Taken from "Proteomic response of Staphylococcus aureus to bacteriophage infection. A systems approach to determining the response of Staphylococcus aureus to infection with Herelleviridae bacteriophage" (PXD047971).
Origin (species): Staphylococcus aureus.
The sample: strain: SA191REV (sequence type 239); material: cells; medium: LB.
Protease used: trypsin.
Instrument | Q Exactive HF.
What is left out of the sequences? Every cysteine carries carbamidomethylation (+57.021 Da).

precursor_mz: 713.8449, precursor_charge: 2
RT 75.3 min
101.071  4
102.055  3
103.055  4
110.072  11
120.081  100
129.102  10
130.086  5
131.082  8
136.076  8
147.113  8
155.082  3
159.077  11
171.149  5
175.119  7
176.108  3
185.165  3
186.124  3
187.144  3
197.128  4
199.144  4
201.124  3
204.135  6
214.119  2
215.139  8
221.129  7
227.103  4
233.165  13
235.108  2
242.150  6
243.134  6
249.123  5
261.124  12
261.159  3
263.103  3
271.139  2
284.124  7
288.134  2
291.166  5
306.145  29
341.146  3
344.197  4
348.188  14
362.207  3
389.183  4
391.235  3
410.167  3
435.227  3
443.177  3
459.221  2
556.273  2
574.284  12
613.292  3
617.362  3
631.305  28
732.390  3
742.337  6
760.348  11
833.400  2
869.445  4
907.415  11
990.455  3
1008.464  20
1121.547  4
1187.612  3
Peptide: SAFITFEGPEGSGK [0.99]
PTMs: none | Precursor error: -1.7 ppm | Matched intensity: 77% | Bonds covered: 11 of 13 | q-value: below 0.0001 | Species: Staphylococcus aureus | Measured neutral mass: 1425.675 Da
Ion assignments:
y1: 147.113
y2: 204.135
y3: 291.166
y4: 348.188
y6: 574.284
y7: 631.305
y8: 760.348
y9: 907.415
y10: 1008.464
y11: 1121.547
b2: 159.077
b3: 306.145
y1-H2O: 129.102
y1-NH3: 130.086
y2-H2O: 186.124
y5-H2O: 459.221
y6-H2O: 556.273
y7-H2O: 613.292
y8-H2O: 742.337
y10-H2O: 990.455
b3-H2O: 288.134
a2: 131.082
GP internal: 155.082
IT-CO internal: 187.144
IT-H2O internal: 197.128
IT internal: 215.139
TF-CO internal: 221.129
PE internal: 227.103
FI-CO internal: 233.165
TF internal: 249.123
FI internal: 261.159
EGP internal: 284.124
GPEG internal: 341.146
FIT-H2O internal: 344.197
FIT internal: 362.207
imm(E): 102.055
imm(F): 120.081